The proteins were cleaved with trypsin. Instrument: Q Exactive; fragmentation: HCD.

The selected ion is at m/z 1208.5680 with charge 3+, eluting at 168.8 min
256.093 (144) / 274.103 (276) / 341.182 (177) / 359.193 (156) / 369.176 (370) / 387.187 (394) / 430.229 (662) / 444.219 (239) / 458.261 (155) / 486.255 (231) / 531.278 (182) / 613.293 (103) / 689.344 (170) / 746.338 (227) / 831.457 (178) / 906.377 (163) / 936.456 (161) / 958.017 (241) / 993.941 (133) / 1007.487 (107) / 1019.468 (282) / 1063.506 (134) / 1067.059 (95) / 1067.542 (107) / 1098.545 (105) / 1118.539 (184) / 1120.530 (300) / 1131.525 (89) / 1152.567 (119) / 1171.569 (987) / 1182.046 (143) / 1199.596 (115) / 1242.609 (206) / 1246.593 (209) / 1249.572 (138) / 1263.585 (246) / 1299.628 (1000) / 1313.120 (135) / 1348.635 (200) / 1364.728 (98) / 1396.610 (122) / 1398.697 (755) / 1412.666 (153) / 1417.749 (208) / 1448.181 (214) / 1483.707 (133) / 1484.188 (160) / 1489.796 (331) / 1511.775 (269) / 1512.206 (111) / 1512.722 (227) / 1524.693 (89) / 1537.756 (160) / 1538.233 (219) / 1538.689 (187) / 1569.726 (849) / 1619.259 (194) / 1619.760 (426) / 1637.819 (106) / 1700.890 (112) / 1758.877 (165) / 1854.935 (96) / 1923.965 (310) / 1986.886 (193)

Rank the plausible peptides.
ADSLVN[Deamidated]GAAQAVYTKFPYTTQM[Oxidation]EGPNYSATPEGK [98%]

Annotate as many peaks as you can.
1569.726 -> y29²⁺, 430.229 -> y4, 1619.760 -> y30²⁺ iso1, 387.187 -> b4, 369.176 -> b4-H2O, 1120.530 -> y11, 274.103 -> b3, 1263.585 -> y22²⁺, 486.255 -> b5, 1448.181 -> y26²⁺, 1348.635 -> y24²⁺, 1619.259 -> y30²⁺, 1986.886 -> y18, 1538.689 -> b29-NH3²⁺, 531.278 -> y5, 689.344 -> y7, 359.193 -> a4, 458.261 -> a5, 1412.666 -> y25²⁺, 256.093 -> b3-H2O, 1182.046 -> y21²⁺, 1249.572 -> y12, 1313.120 -> y23²⁺, 1063.506 -> y10, 993.941 -> y18²⁺, 1483.707 -> y27²⁺, 1396.610 -> y13, 1512.206 -> y28²⁺, 1637.819 -> b16, 1098.545 -> b12, 1131.525 -> y20²⁺

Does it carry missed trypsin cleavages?
missed=1; after K15.

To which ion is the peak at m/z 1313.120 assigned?
Assignment for m/z 1313.120: y23²⁺, i.e. the last 23 residues (VYTKFPYTTQMEGPNYSATPEGK), charge 2+.